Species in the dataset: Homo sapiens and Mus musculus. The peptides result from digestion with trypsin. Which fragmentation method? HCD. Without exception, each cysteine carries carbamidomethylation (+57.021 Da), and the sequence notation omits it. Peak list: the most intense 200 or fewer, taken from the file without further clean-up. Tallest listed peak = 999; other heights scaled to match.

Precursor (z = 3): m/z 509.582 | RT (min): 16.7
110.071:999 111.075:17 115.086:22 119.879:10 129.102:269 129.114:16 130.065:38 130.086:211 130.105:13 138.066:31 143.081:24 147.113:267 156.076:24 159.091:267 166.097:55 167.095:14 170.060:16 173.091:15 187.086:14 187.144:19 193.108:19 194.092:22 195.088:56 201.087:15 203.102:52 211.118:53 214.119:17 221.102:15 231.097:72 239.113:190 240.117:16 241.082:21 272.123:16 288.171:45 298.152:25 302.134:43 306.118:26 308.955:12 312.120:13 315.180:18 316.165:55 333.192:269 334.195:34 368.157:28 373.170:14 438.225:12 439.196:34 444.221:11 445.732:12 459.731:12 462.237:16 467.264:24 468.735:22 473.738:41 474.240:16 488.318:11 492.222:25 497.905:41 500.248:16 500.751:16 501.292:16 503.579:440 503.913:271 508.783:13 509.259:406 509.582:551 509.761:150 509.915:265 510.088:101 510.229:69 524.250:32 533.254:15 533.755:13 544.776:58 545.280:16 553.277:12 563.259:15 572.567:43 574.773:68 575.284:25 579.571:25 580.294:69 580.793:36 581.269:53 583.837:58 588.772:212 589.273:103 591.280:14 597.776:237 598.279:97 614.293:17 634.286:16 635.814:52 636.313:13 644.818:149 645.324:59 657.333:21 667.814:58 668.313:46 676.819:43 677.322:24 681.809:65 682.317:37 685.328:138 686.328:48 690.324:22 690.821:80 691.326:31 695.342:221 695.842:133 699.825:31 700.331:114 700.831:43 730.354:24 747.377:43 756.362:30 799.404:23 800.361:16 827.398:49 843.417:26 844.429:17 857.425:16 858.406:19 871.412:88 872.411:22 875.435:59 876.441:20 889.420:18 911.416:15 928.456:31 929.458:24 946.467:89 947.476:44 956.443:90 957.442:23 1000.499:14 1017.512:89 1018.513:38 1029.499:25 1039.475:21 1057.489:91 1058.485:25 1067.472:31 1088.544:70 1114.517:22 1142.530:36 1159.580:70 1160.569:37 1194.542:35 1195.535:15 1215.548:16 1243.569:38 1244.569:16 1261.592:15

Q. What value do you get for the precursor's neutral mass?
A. Using (m/z − 1.00728) × 3, the mass is 1525.724 Da.

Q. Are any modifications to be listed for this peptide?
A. No, nothing to report.

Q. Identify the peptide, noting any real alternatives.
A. HTEAAAAQREEWK
Confidence: firm

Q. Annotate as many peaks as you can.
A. 110.071 imm H | 111.075 imm H isotope | 115.086 int. AA-CO | 129.102 y1-H2O | 129.114 imm R | 130.086 y1-NH3 | 143.081 int. AA | 147.113 y1 | 159.091 imm W | 173.091 int. EA-CO | 201.087 int. EA | 203.102 int. TE-CO | 211.118 a2 | 214.119 int. AAA | 221.102 b2-H2O | 231.097 int. TE | 239.113 b2 | 240.117 b2 isotope | 272.123 int. EAA | 302.134 int. TEA | 315.180 y2-H2O | 316.165 y2-NH3 | 333.192 y2 | 334.195 y2 isotope | 368.157 b3 | 373.170 int. TEAA | 438.225 y6++ | 439.196 b4 | 444.221 y3-H2O | 459.731 b9-H2O++ | 462.237 y3 | 468.735 b9++ | 473.738 y7++ | 474.240 y7++ isotope | 492.222 b5-H2O | 500.248 y8-H2O++ | 500.751 y8-H2O++ isotope | 503.579 parent-H2O+++ | 503.913 parent-H2O+++ isotope | 509.582 parent+++ | 509.915 parent+++ isotope | 524.250 b10-H2O++ | 533.254 b10++ | 533.755 b10++ isotope | 544.776 y9++ | 545.280 y9++ isotope | 563.259 b6-H2O | 580.294 y10++ | 580.793 y10++ isotope | 581.269 b6 | 588.772 b11-H2O++ | 589.273 b11-H2O++ isotope | 591.280 y4 | 597.776 b11++ | 598.279 b11++ isotope | 634.286 b7-H2O | 635.814 y11-H2O++ | 636.313 y11-H2O++ isotope | 644.818 y11++ | 645.324 y11++ isotope | 681.809 b12-H2O++ | 682.317 b12-H2O++ isotope | 690.821 b12++ | 691.326 b12++ isotope | 695.342 y12++ | 695.842 y12++ isotope | 730.354 y5-NH3 | 747.377 y5 | 857.425 y6-H2O | 858.406 y6-NH3 | 875.435 y6 | 876.441 y6 isotope | 928.456 y7-H2O | 929.458 y7-H2O isotope | 946.467 y7 | 947.476 y7 isotope | 1000.499 y8-NH3 | 1017.512 y8 | 1018.513 y8 isotope | 1088.544 y9 | 1159.580 y10 | 1194.542 b11 | 1195.535 b11 isotope

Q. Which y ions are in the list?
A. y1, y2, y3, y4, y5, y6, y7, y8, y9, y10, y11 and y12.

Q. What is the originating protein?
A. Heterogeneous nuclear ribonucleoprotein D0 (Hnrnpd, Q60668, Mus musculus), residues 86 to 98.